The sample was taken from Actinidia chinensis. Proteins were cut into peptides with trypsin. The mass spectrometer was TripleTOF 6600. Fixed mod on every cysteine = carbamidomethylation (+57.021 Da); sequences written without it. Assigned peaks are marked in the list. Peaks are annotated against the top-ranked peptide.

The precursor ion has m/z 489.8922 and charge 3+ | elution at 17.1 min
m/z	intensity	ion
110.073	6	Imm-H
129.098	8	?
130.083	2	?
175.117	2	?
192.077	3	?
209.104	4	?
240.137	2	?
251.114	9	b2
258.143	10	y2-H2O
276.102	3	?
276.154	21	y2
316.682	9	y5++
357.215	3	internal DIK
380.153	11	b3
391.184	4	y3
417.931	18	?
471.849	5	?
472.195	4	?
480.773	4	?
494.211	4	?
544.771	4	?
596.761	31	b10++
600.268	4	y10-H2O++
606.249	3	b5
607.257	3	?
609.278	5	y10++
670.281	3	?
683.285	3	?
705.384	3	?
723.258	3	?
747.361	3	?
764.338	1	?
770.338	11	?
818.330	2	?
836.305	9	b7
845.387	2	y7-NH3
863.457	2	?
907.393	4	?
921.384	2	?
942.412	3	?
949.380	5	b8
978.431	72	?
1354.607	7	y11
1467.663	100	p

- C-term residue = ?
  K, that is, lysine.

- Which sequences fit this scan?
  [+42.0106]-AHEPEDDIKDEK
Estimated probability: 99%

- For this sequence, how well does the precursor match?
  Expected m/z 489.8914; deviation +1.5 ppm.

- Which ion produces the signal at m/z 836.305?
  The ion at m/z 836.305 is b7, corresponding to the first 7 residues (AHEPEDD), charge 1+.

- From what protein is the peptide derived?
  26S protease regulatory subunit 7B (CEY00_Acc12864, A0A2R6R0N0), residues 2 to 13.

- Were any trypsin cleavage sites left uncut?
  Count: 1. Location: after K9.